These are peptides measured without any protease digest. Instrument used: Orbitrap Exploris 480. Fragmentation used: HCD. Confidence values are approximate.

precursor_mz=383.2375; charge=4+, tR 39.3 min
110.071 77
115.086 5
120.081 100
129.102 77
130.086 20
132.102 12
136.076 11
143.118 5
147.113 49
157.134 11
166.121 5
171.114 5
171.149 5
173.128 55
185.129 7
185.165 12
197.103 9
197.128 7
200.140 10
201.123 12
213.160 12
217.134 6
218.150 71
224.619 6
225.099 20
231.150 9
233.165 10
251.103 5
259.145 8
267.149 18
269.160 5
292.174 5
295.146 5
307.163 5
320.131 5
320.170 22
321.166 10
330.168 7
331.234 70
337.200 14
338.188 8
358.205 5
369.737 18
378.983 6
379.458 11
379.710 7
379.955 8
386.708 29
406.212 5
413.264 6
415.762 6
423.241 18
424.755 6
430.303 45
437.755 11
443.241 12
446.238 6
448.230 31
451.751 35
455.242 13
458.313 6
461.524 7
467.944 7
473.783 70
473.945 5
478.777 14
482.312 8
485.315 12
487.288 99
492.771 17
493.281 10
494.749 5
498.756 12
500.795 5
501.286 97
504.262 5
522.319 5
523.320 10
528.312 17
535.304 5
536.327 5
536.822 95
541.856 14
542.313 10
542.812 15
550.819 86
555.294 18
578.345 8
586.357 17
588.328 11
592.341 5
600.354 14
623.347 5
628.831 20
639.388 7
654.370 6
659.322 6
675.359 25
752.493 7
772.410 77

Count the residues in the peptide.
A total of 13 residues.

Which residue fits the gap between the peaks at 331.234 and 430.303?
Peak-to-peak difference 99.069; matches valine (V), residue mass 99.068.

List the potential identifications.
RYQLQRGVVVLAK
P(correct): 99%

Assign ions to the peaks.
mz,ion
147.113,y1
218.150,y2
331.234,y3
166.121,y3++
430.303,y4
485.315,y9++
541.856,y10++
320.170,b2
448.230,b3
224.619,b3++
423.241,b6++
451.751,b7++
501.286,b8++
550.819,b9++
600.354,b10++
129.102,y1-H2O
130.086,y1-NH3
200.140,y2-H2O
201.123,y2-NH3
443.241,b7-NH3++
492.771,b8-NH3++
292.174,a2
378.983,precursor-NH3++++
136.076,immonium Y
Likely interfering peptide: KFFLSHPSYRHL/4 at m/z 383.71, with y1 132.102, y2 269.160, b4 536.327, y4 588.328, y5 675.359, y6 772.410